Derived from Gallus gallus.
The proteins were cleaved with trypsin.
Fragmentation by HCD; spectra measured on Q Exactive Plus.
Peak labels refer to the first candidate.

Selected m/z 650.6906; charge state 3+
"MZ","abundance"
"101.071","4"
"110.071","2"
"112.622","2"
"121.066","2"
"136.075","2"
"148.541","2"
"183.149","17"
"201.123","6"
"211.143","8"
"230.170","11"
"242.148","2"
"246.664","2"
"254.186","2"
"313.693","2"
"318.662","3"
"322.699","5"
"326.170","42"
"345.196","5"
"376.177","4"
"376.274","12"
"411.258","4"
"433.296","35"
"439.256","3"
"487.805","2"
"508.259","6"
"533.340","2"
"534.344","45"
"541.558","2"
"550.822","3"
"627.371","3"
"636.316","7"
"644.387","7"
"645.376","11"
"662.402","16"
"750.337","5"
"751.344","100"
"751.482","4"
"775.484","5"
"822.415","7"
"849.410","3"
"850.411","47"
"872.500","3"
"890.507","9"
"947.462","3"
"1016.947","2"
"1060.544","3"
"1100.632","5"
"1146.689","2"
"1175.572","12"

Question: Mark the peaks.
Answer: 376.274 [y1], 433.296 [y2], 534.344 [y3], 662.402 [y4], 775.484 [y5], 890.507 [y6], 550.822 [y8++], 345.196 [b1], 508.259 [b2], 636.316 [b3], 751.344 [b4], 850.411 [b5], 947.462 [b6], 1060.544 [b7], 1175.572 [b8], 644.387 [y4-H2O], 645.376 [y4-NH3], 322.699 [y4-H2O++], 872.500 [y6-H2O], 822.415 [a5], 183.149 [int. PI-CO], 211.143 [int. PI], 242.148 [int. IQ], 326.170 [int. PID], 439.256 [int. PIDI], 101.071 [Imm-Q], 136.075 [Imm-Y], 230.170 [cleaved tag]

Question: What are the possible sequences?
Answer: (tmt)-DYQDVPIDIQTGK(tmt) [0.99]

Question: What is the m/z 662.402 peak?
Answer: m/z 662.402 = y4; the last 4 residues (QTGK), charge 1+.